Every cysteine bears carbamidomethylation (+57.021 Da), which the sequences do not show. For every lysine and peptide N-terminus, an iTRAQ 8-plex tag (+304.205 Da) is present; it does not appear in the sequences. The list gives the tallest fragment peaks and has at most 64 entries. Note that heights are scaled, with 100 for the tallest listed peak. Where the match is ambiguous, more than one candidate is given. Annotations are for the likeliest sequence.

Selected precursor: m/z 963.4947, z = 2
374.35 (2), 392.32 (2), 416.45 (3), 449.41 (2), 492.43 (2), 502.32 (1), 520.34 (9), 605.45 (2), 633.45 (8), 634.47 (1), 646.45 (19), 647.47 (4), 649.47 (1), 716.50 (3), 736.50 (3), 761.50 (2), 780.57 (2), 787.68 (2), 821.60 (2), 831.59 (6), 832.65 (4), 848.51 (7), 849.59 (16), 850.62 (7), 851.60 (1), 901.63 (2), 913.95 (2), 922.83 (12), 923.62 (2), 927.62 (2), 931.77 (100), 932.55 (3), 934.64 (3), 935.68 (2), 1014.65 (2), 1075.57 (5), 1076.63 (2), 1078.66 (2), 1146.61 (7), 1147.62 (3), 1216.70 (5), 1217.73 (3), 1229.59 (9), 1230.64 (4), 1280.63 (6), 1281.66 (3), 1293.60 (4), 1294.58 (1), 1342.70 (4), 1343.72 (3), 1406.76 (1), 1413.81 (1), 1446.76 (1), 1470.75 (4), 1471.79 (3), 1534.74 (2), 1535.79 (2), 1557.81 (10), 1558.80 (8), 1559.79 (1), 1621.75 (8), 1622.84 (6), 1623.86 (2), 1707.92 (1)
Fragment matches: y(5) 646.45, y(6) +D 761.50, y(7) +S 848.51, y(9) +NL 1075.57, y(10) +A 1146.61, y(11) +M(ox) 1293.60, y(14) +GAI 1534.74, b(1) +S 392.32, b(2) +G 449.41, b(3) +A 520.34, b(4) +I 633.45, b(8) 1078.66, b(10) +SD 1280.63, b(13) +TEI 1623.86, b(3)-H2O 502.32, b(4) M+1 634.47, y(9) M+1 1076.63, b(10) M+1 1281.66, y(11) M+1 1294.58, y(14) M+1 1535.79
Best candidate: SGAIM(ox)ANLSDTEIQR [0.99]
Modified residues: oxidation on M5 | Molecular formula: C72[13C]7H136N23[15N]O29S | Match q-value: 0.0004 | Measured neutral mass: 1924.975 Da | Stretches of unproven order: N7-L8, T11-I13, Q14-R15

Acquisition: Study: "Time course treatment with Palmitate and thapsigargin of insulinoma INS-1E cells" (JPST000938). The sample was sourced from Rattus rattus. Recorded for this sample: material: INS-1E insulinoma cells; strain: INS-1E. The digestion used trypsin. Measured on LTQ Orbitrap Velos (CID). Low-resolution MS/MS; allow 0.5 m/z on fragment masses.